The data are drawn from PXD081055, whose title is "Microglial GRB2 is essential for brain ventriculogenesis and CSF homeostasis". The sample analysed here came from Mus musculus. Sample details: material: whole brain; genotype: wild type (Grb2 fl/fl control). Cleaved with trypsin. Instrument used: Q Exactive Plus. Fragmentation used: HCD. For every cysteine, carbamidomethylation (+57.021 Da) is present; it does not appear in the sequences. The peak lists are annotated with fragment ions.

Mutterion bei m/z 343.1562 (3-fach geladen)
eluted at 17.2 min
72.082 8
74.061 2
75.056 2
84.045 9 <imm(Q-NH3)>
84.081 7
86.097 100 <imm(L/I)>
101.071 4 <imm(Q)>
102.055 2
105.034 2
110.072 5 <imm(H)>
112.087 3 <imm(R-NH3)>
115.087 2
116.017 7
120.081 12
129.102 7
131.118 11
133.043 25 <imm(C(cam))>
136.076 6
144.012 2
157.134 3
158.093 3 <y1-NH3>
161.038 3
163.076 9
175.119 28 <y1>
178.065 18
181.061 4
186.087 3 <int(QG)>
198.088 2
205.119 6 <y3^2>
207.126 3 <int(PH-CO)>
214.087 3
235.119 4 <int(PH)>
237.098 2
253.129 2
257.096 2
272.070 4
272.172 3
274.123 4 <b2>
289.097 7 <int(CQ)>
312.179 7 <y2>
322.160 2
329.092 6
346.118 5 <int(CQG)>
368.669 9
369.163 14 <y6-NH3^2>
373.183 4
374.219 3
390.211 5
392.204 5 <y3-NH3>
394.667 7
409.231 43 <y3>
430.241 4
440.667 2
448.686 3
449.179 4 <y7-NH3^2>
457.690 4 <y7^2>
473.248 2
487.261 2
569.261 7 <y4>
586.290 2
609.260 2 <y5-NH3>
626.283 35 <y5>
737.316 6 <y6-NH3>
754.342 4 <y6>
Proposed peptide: ICQGCPHR
Posterior probability: 99%
Mods: only the fixed ones; Formula: C40H66N16O12S2; Monoisotopic mass: 1026.4488 Da; Precursor mass error: -1.9 ppm; Cleavages seen: 7 of 7; Neutral mass: 1026.447 Da; Residues whose order the peaks leave open: none